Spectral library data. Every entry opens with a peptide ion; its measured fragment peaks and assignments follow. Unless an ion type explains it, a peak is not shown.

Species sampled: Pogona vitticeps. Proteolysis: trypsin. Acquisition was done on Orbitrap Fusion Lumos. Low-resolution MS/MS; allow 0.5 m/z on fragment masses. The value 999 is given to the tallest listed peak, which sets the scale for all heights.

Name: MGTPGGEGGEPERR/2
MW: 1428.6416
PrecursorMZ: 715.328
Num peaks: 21
175.16 181 y1
262.20 188 a3
331.28 251 y2
400.92 145 y7^2
540.31 125 y4-17
557.38 254 y4
571.07 999 y11^2
612.49 209 y12-18^2
621.43 164 y12^2
630.30 115 b7
650.11 169 y13^2
706.53 859 parent-18^2
783.42 121 y7-17
800.43 158 y7
855.37 144 b10-18
873.33 177 b10
1026.46 130 y10-17
1099.52 145 b12
1123.56 272 y11-17
1140.58 166 y11
1255.55 235 b13
How sure: very strong, 99%